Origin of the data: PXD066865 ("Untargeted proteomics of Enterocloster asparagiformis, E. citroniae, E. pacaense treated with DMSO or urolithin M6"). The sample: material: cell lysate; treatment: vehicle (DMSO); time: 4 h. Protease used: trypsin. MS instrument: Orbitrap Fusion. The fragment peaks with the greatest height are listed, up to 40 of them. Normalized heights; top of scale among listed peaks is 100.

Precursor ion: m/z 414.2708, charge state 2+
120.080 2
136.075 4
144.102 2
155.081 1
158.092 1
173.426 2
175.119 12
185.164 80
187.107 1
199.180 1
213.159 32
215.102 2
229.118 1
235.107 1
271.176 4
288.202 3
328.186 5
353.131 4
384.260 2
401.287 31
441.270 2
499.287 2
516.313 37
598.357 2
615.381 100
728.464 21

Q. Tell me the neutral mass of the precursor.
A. 826.527 Da, the result of (m/z minus 1.00728) times 2.

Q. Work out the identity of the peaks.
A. 175.119: y1 +R, 288.202: y2 +I, 401.287: y3 +L, 516.313: y4 +D, 615.381: y5 +V, 728.464: y6 +L, 213.159: b2 +VL, 158.092: y1-17, 271.176: y2-17, 384.260: y3-17, 499.287: y4-17, 598.357: y5-17, 185.164: a2, 187.107: internal-VD-28, 215.102: internal-VD, 229.118: internal-DL, 328.186: internal-LVD, 441.270: internal-LVDL

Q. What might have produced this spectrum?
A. VLVDLIR [99%]

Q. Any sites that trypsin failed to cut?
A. The peptide contains none.

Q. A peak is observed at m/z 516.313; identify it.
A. Identity of m/z 516.313: y4 - the last 4 residues (DLIR), charge 1+.

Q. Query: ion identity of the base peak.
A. m/z: 615.381 | Ion: y5 | Description: the last 5 residues (VDLIR), charge 1+